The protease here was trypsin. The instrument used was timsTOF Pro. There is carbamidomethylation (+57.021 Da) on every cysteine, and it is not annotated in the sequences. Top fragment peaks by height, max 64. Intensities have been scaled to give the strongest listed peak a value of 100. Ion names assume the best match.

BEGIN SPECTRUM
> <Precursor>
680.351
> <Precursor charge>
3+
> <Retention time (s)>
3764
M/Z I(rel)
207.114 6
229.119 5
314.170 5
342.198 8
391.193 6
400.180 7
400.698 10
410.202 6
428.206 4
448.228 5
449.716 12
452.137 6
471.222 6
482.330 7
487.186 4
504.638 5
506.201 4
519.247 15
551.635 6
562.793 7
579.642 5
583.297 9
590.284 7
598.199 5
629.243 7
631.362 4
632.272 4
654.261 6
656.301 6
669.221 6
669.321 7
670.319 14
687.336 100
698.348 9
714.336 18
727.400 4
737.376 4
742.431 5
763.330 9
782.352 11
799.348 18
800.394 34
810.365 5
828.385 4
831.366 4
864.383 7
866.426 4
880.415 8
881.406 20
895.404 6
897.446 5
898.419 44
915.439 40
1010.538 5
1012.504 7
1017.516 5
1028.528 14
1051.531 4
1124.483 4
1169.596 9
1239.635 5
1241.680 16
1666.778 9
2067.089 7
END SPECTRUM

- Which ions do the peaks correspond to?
  314.170 -> b3, 342.198 -> internal LID, 391.193 -> y3, 410.202 -> b4-H2O, 428.206 -> b4, 449.716 -> y8-NH3++, 519.247 -> y4, 562.793 -> y10-NH3++, 590.284 -> y5, 654.261 -> b6-NH3, 669.321 -> y6-H2O, 670.319 -> y6-NH3, 687.336 -> y6, 799.348 -> b7, 880.415 -> b8-H2O, 881.406 -> b8-NH3, 897.446 -> y8-H2O, 898.419 -> b8, 915.439 -> y8, 1010.538 -> y9-H2O, 1028.528 -> y9, 1239.635 -> b11

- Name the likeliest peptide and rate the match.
  AIENDQQVLIDLPAQSER (confidence 0.99)

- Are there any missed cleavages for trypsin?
  None.

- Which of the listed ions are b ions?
  b3, b4, b7, b8 and b11.

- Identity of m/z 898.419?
  That peak, m/z 898.419, is b8: the first 8 residues (AIENDQQV), charge 1+.

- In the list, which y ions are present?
  y3, y4, y5, y6, y8 and y9.